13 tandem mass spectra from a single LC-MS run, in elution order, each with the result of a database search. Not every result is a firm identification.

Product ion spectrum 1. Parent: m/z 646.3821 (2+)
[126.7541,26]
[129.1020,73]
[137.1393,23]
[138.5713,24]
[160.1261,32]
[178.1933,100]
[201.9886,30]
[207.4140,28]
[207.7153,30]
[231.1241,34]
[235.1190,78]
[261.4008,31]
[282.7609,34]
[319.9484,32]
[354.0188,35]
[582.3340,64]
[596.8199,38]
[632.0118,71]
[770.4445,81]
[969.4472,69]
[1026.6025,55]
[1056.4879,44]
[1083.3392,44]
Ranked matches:
#1 KHQKPVLTGQR - highly likely, 90%
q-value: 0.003 | Source protein: eIF5-mimic protein 1 (BZW2, Q9Y6E2) | Taxon: Homo sapiens | Precursor neutral mass: 1290.750 Da
Interpreted peaks:
mz,ion
582.3340,y_10++
770.4445,y_7
1026.6025,y_9

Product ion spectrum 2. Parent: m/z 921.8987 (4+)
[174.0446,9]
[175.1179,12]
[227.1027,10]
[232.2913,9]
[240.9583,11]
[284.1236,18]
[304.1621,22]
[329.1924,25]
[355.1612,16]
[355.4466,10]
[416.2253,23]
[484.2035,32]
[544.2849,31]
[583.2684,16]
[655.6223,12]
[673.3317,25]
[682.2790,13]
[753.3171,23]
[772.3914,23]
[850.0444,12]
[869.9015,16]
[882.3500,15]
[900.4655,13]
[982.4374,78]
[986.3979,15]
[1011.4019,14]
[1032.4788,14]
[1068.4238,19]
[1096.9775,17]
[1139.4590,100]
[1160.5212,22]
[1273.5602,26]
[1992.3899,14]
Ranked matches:
#1 GAHGETEAEEGAPEGAEVPQGGEETSGAQQVEGASPGR and a sodium ion in place of a proton (+21.982 Da), position not fixed by the fragments - about even, 40%
Precursor neutral mass: 3683.566 Da
Interpreted peaks:
mz,ion
175.1179,y_1
227.1027,PE internal
284.1236,PEG internal
329.1924,y_3
355.1612,EGAP internal
416.2253,y_4
484.2035,PEGAE internal
544.2849,y_6
583.2684,PEGAEV internal
673.3317,y_7
682.2790,b_7
753.3171,b_8
772.3914,y_8
882.3500,b_9
982.4374,y_20++
1011.4019,b_10
1068.4238,b_11
1139.4590,b_12
1160.5212,y_24++
1273.5602,y_26++

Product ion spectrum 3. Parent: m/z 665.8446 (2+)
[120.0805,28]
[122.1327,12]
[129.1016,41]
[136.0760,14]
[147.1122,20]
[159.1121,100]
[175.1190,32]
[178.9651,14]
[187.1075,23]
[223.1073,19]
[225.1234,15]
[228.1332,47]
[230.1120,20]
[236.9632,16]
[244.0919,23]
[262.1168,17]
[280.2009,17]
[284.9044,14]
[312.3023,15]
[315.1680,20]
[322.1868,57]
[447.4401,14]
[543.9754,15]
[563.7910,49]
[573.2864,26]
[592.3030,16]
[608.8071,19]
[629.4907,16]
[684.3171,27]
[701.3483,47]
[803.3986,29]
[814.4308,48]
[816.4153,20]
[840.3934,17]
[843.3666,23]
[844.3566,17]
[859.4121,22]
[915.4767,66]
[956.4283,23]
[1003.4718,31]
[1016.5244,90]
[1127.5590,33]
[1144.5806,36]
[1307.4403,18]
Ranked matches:
#1 SVQTTLQTD[-18.0106]EVK - about even, 55%
#2 SVQTTLQT[-18.0106]DEVK - less likely, 25%
#3 SVQTTLQTDE[-18.0106]VK - less likely, 10%
The fragments leave the site open.
Precursor neutral mass: 1329.675 Da
Interpreted peaks under the best match:
mz,ion
129.1016,y_1-H2O
147.1122,y_1
159.1121,a_2
187.1075,b_2
228.1332,VQ internal
230.1120,QT internal
315.1680,b_3
563.7910,y_10-H2O++
573.2864,y_5
684.3171,y_6-NH3
701.3483,y_6
814.4308,y_7
915.4767,y_8
1016.5244,y_9
1127.5590,y_10-NH3
1144.5806,y_10

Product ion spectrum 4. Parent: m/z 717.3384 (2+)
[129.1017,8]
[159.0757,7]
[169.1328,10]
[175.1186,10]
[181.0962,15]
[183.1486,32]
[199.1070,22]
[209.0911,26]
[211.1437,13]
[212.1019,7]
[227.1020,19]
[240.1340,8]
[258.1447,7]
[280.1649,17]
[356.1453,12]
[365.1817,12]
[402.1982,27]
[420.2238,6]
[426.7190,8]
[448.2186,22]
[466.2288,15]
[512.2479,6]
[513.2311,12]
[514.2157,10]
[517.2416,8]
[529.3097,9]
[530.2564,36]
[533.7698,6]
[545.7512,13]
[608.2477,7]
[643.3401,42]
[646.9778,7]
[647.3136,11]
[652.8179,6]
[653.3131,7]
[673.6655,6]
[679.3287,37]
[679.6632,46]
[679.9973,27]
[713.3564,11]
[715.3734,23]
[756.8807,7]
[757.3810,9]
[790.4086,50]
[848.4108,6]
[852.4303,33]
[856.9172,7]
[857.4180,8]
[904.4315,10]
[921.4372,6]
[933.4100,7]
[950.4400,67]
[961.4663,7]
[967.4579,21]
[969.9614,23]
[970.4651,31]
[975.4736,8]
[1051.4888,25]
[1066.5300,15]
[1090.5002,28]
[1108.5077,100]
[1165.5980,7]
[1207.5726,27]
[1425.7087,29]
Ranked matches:
#1 EPVGTC[+57.0215]FLQD[-18.0106]GTK - more likely than not, 65%
#2 EPVGTC[+57.0215]FLQDGT[-18.0106]K - less likely, 25%
The fragments leave the site open.
Source protein: Integrin alpha-V (ITGAV, P06756) | Taxon: Homo sapiens | Precursor neutral mass: 1432.662 Da
Interpreted peaks under the best match:
mz,ion
129.1017,y_1-H2O
159.0757,GT internal
199.1070,a_2
209.0911,b_2-H2O
227.1020,b_2
240.1340,VGT-H2O internal
258.1447,VGT internal
365.1817,b_4-H2O
402.1982,y_4
466.2288,b_5-H2O
512.2479,y_5-H2O
513.2311,y_5-NH3
517.2416,y_9-H2O++
530.2564,y_5
545.7512,y_10-H2O++
643.3401,y_6
652.8179,y_12++
790.4086,y_7
933.4100,y_8-NH3
950.4400,y_8
1051.4888,y_9
1090.5002,y_10-H2O
1108.5077,y_10
1207.5726,y_11

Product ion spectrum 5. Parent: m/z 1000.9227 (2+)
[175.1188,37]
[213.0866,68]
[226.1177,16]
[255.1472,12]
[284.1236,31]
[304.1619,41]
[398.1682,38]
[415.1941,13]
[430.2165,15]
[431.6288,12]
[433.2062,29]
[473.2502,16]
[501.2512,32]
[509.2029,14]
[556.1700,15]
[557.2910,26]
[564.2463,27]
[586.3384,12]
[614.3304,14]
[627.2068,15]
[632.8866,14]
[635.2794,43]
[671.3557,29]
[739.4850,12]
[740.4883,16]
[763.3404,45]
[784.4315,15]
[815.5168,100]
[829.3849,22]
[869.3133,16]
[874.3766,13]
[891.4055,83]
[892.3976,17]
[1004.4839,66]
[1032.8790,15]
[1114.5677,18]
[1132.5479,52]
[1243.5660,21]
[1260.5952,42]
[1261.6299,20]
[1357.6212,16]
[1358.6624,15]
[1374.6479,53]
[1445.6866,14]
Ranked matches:
#1 C[+39.9949]EAPDANQQLQQAMEER - more likely than not, 70%
Precursor neutral mass: 1999.831 Da
Interpreted peaks:
mz,ion
175.1188,y_1
213.0866,PD internal
284.1236,APD internal
304.1619,y_2
398.1682,PDAN internal
415.1941,y_3-H2O
433.2062,y_3
556.1700,b_5
564.2463,y_4
627.2068,b_6
635.2794,y_5
763.3404,y_6
829.3849,y_14++
869.3133,b_8
874.3766,y_7-NH3
891.4055,y_7
1004.4839,y_8
1132.5479,y_9
1243.5660,y_10-NH3
1260.5952,y_10
1357.6212,y_11-NH3
1374.6479,y_11
1445.6866,y_12

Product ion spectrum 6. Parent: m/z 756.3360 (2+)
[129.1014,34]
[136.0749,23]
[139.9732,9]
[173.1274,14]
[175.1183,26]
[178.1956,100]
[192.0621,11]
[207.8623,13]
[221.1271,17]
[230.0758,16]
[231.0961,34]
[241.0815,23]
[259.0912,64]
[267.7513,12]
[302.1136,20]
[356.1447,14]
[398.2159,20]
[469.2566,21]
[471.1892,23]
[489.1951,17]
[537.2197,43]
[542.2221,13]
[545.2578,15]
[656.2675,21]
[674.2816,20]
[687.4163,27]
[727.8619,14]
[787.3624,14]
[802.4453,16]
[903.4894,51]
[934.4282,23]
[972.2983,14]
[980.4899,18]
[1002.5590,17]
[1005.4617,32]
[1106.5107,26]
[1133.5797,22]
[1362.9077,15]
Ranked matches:
#1 EEFTAFLHPEEY - almost certain, 99%
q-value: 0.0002 | Source protein: Calumenin (CALU, O43852) | Taxon: Homo sapiens | Precursor neutral mass: 1510.657 Da
Interpreted peaks:
mz,ion
136.0749,Imm-Y
231.0961,a_2
241.0815,b_2-H2O
259.0912,b_2
356.1447,PEE internal
398.2159,FLH internal
469.2566,AFLH internal
489.1951,b_4-H2O
537.2197,y_4
656.2675,y_5-H2O
674.2816,y_5
787.3624,y_6
934.4282,y_7
1005.4617,y_8
1106.5107,y_9

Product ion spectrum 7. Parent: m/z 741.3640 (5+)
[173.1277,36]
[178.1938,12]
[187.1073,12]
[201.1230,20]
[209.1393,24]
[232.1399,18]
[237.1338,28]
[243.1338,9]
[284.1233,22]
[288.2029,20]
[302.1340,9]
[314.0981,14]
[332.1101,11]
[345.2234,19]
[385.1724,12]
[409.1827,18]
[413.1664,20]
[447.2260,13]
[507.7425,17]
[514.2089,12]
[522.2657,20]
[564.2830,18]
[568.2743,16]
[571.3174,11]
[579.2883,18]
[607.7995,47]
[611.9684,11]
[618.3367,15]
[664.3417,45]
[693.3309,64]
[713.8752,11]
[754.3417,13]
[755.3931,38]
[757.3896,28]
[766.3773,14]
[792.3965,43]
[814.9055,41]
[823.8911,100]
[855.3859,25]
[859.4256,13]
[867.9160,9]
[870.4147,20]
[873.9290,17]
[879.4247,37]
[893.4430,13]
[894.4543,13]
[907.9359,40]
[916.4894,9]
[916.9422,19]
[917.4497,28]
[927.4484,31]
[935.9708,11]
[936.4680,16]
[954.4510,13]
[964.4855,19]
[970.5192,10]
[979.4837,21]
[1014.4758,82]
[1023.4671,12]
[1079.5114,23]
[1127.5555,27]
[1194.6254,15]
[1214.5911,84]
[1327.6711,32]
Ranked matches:
#1 HVGDLGNVTADKD[-18.0106]GVADVSIEDSVISLSGDHC[+57.0215]IIGR - more likely than not, 75%
#2 HVGDLGNVTAD[-18.0106]KDGVADVSIEDSVISLSGDHC[+57.0215]IIGR - less likely, 5%
#3 HVGDLGNVTADKDGVAD[-18.0106]VSIEDSVISLSGDHC[+57.0215]IIGR - less likely, 5%
The fragments leave the site open.
Source protein: Superoxide dismutase [Cu-Zn] (SOD1, P00441) | Taxon: Homo sapiens | Precursor neutral mass: 3701.784 Da
Interpreted peaks under the best match:
mz,ion
173.1277,VT-CO internal
187.1073,VS internal
201.1230,VT internal
209.1393,a_2
232.1399,y_2
237.1338,b_2
243.1338,IE internal
284.1233,DVS-H2O internal
302.1340,DVS internal
314.0981,EDS-H2O internal
332.1101,EDS internal
345.2234,y_3
409.1827,b_4
447.2260,b_9++
507.7425,y_9++
522.2657,b_5
564.2830,y_10++
579.2883,b_6
607.7995,y_11++
618.3367,y_5
664.3417,y_12++
693.3309,b_7
713.8752,y_13++
755.3931,y_6
757.3896,y_14++
766.3773,b_16++
792.3965,b_8
814.9055,y_15++
823.8911,b_17++
859.4256,b_26+++
870.4147,y_7
879.4247,y_16++
893.4430,b_9
894.4543,b_9 isotope
907.9359,b_19-H2O++
916.9422,b_19++
917.4497,b_19++ isotope
927.4484,y_8
935.9708,y_17++
936.4680,y_17++ isotope
964.4855,b_10
979.4837,y_18++
1014.4758,y_9
1079.5114,b_11
1127.5555,y_10
1214.5911,y_11
1327.6711,y_12

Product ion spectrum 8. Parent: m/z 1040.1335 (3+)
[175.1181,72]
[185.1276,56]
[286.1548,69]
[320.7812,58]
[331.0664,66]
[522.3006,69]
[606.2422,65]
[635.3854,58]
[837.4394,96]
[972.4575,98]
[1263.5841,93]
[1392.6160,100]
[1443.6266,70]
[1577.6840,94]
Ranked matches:
#1 ALVLDC[+57.0215]HYPEDEVGQED[-18.0106]EAESDIFSIR - less likely, 30%
Precursor neutral mass: 3117.379 Da
Interpreted peaks:
mz,ion
175.1181,y_1
185.1276,b_2
522.3006,y_4
635.3854,y_5
837.4394,y_7
972.4575,b_8
1263.5841,y_11
1392.6160,y_12

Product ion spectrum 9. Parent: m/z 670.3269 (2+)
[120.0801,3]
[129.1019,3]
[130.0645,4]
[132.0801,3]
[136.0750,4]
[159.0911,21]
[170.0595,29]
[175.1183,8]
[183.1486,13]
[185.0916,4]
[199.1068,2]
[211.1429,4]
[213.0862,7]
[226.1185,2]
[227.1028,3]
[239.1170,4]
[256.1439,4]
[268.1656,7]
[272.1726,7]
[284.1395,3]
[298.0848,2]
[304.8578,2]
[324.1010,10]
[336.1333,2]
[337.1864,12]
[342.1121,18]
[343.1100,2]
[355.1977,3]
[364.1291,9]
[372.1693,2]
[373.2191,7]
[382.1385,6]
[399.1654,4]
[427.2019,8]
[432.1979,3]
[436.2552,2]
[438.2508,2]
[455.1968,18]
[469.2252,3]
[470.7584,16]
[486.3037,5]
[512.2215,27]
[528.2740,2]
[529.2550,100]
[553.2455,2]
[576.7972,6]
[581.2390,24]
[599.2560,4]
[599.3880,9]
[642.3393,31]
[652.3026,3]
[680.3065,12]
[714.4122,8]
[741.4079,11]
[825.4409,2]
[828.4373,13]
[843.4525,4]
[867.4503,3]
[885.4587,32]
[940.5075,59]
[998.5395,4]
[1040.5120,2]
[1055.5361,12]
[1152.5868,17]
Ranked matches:
#1 C[+39.9949]TPLGSVLPPC[+57.0215]R - more likely than not, 70%
Precursor neutral mass: 1338.639 Da
Interpreted peaks:
mz,ion
175.1183,y_1
183.1486,PL-CO internal
199.1068,TP internal
211.1429,PL internal
268.1656,PLG internal
324.1010,b_3-H2O
342.1121,b_3
355.1977,PLGS internal
427.2019,a_4
432.1979,y_3
455.1968,b_4
512.2215,b_5
529.2550,y_4
581.2390,b_6-H2O
599.2560,b_6
642.3393,y_5
680.3065,b_7-H2O
741.4079,y_6
828.4373,y_7
867.4503,y_8-H2O
885.4587,y_8
998.5395,y_9

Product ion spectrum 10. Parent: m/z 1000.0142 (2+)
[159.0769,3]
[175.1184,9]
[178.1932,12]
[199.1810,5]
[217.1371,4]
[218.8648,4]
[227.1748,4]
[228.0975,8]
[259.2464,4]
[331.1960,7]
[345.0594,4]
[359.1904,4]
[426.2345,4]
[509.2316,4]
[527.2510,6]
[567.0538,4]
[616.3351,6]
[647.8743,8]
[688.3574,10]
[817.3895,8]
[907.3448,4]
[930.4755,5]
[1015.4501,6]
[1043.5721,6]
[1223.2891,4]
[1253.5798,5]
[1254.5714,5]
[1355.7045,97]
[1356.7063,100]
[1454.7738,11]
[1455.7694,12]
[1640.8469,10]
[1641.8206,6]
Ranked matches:
#1 STGLN[+0.9840]AVPSQILEGQWAAR - more likely than not, 75%
#2 STGLNAVPSQ[+0.9840]ILEGQWAAR - less likely, 10%
The fragments leave the site open.
Source protein: Integrin alpha-V (ITGAV, P06756) | Taxon: Homo sapiens | Precursor neutral mass: 1998.014 Da
Interpreted peaks under the best match:
mz,ion
159.0769,TG internal
175.1184,y_1
199.1810,IL-CO internal
227.1748,IL internal
228.0975,b_3-H2O
331.1960,a_4
359.1904,b_4
426.2345,PSQI internal
527.2510,b_6-H2O
688.3574,y_6
817.3895,y_7
930.4755,y_8
1043.5721,y_9
1355.7045,y_12
1356.7063,y_12 isotope
1454.7738,y_13
1455.7694,y_13 isotope
1640.8469,y_15

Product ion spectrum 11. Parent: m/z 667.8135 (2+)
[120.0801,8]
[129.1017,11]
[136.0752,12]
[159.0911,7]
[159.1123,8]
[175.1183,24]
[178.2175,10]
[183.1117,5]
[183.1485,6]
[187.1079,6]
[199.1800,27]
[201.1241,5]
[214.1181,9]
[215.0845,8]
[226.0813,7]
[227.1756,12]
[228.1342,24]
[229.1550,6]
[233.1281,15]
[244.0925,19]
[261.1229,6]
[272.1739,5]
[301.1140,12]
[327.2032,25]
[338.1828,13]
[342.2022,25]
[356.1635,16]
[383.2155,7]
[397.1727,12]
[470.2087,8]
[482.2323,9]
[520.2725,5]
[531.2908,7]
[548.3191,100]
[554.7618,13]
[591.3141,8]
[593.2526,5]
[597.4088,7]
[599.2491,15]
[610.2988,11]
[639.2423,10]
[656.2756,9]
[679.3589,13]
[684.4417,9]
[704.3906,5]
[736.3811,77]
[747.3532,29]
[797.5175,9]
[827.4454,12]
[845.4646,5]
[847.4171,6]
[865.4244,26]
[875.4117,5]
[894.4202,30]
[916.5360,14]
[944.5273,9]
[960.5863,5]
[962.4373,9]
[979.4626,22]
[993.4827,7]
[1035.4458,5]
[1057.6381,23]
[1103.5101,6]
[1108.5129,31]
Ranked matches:
#1 C[+39.9949]VLNEGMPIYR - more likely than not, 70%
Precursor neutral mass: 1333.612 Da
Interpreted peaks:
mz,ion
136.0752,Imm-Y
175.1183,y_1
215.0845,a_2
226.0813,NE-H2O internal
228.1342,LN internal
244.0925,NE internal
301.1140,NEG internal
327.2032,VLN internal
338.1828,y_2
356.1635,b_3
470.2087,b_4
531.2908,y_4-NH3
548.3191,y_4
599.2491,b_5
639.2423,b_6-NH3
656.2756,b_6
679.3589,y_5
736.3811,y_6
847.4171,y_7-H2O
865.4244,y_7
962.4373,y_8-NH3
979.4626,y_8

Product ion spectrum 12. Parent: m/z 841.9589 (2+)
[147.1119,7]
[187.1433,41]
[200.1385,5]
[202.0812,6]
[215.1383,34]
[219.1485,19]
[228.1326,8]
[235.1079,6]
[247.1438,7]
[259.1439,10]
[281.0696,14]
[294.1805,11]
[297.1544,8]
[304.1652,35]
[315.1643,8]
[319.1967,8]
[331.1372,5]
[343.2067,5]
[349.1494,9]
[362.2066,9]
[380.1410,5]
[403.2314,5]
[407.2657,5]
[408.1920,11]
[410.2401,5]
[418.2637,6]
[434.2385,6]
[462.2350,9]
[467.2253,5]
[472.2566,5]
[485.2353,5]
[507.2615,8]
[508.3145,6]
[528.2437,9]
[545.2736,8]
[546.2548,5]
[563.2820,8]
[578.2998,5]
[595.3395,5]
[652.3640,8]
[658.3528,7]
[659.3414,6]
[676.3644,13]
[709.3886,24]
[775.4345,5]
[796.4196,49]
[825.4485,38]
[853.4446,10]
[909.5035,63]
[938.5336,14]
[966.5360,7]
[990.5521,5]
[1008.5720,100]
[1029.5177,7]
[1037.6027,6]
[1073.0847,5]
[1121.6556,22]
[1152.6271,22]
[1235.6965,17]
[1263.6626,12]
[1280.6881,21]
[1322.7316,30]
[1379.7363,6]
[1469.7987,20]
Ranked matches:
#1 GVFVQS[+27.9949]VLPYFVATK - highly likely, 90%
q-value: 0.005 | Source protein: Very-long-chain 3-oxoacyl-CoA reductase (HSD17B12, Q53GQ0) | Taxon: Homo sapiens | Precursor neutral mass: 1681.903 Da
Interpreted peaks:
mz,ion
147.1119,y_1
304.1652,b_3
319.1967,y_3
403.2314,b_4
408.1920,PYF internal
418.2637,y_4
507.2615,PYFV internal
578.2998,PYFVA internal
825.4485,y_7
938.5336,y_8
1037.6027,y_9
1152.6271,y_10
1263.6626,y_11-NH3
1280.6881,y_11
1379.7363,y_12

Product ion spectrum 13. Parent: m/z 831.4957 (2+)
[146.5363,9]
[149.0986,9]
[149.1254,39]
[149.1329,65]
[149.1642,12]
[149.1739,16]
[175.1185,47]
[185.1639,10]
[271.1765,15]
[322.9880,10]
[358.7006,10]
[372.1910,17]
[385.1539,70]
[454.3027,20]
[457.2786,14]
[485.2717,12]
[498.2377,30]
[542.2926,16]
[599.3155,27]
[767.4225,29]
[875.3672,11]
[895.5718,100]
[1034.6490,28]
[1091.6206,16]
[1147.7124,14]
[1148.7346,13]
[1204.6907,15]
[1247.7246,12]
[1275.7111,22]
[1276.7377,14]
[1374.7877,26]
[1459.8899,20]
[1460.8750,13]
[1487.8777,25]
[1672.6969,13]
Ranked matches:
#1 C[+57.0215]LQ[-17.0265]LLRPGGILAVLR - more likely than not, 75%
Precursor neutral mass: 1660.977 Da
Interpreted peaks:
mz,ion
175.1185,y_1
271.1765,y_2-NH3
385.1539,b_3
498.2377,b_4
767.4225,b_6
895.5718,y_9
1034.6490,y_10-NH3
1204.6907,b_11
1247.7246,a_12
1275.7111,b_12
1374.7877,b_13
1459.8899,a_14
1487.8777,b_14

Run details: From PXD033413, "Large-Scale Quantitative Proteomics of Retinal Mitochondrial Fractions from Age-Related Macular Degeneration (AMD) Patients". The sample material stems from Homo sapiens. Conditions of this sample: material: retinal pigment epithelium, organelle-enriched fraction; clinical group: no AMD (Minnesota Grading System stage 1). Protease: trypsin. Measured on Orbitrap Fusion Lumos.